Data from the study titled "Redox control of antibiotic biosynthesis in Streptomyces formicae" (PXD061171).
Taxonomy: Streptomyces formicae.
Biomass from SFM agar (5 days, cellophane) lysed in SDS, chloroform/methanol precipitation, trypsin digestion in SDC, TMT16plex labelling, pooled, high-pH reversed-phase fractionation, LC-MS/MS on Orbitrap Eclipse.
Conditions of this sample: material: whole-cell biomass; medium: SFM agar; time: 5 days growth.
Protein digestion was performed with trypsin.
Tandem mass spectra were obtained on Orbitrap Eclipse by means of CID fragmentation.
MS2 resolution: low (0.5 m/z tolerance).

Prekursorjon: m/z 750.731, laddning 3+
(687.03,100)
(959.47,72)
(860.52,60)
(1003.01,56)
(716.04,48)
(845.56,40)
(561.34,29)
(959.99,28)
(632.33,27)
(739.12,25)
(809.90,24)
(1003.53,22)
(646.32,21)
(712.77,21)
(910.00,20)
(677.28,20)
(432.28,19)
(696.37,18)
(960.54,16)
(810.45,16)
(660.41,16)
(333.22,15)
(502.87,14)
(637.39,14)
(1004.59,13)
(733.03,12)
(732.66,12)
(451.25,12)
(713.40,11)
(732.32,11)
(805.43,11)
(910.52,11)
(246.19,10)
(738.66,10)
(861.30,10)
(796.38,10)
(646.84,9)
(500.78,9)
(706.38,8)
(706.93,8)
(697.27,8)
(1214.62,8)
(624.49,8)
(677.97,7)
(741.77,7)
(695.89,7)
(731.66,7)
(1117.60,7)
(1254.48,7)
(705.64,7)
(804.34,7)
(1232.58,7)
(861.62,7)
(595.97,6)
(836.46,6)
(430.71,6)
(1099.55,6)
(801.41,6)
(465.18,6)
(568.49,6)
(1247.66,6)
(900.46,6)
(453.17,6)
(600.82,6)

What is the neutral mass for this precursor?
(m/z − 1.00728) × 3 = 2249.171 Da.

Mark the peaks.
- y2 +AR, 246.19
- y3 +S, 333.22
- y4 +V, 432.28
- y5 +E, 561.34
- y6 +A, 632.33
- y11, 1117.60
- y12 +D, 1232.58
- y16²⁺, 796.38
- b3 +[+304.2071]-ELL, 660.41
- b9²⁺, 595.97
- b10²⁺ +T, 646.32
- b13²⁺ +VDI, 809.90
- b14²⁺ +A, 845.56
- b15²⁺ +E, 910.00
- b16²⁺ +V, 959.99
- b17²⁺ +S, 1003.01
- y11-H2O, 1099.55
- y12-H2O, 1214.62
- b4-H2O, 713.40
- b10-H2O²⁺, 637.39
- b14-H2O²⁺, 836.46
- b11-H2O²⁺ or y14-H2O²⁺, 687.03
- b5 or y8, 860.52

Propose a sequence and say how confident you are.
[+304.2071]-ELLAESADGTVDIAEVSAR - secure

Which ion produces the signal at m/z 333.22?
mz=333.22; ion=y3; description=the last 3 residues (SAR), charge 1+

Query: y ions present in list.
y2, y3, y4, y5, y6, y11, y12 and y16.

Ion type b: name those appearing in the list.
b3, b9, b10, b13, b14, b15, b16 and b17.